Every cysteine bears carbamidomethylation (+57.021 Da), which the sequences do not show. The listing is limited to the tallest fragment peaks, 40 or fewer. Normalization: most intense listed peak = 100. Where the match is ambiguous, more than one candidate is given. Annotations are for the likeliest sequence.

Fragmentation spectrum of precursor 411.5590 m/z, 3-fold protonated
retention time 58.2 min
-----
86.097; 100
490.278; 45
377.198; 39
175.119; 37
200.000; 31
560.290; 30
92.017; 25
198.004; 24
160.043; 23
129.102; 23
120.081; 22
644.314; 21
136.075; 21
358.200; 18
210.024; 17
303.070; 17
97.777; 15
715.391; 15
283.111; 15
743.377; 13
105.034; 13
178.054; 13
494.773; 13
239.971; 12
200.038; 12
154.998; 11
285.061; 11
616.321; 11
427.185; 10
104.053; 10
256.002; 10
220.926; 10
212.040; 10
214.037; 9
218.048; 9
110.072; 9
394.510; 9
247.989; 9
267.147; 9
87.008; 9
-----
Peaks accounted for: 175.119 (y1 +R), 377.198 (y3 +MA), 490.278 (y4 +I), 494.773 (y8++), 560.290 (y9++ +M), 644.314 (b5), 743.377 (b6 +V), 616.321 (a5), 715.391 (a6), 86.097 (L/I immonium), 104.053 (M immonium)
Putative IDs:
1. LMRDQVIMAR, probability 0.99
PTMs: none
Formula: C51H93N17O14S2
Calculated monoisotopic mass: 1231.6529 Da
Mass error: +1.8 ppm
Matched intensity: 44%
Cleavages seen: 6 of 9
Observed mass: 1231.655 Da
Order not fixed by the main ion series: R3-Q5, M8-A9

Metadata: Material from Arabidopsis thaliana was analysed. The digestion used trypsin. Data were collected on Q Exactive.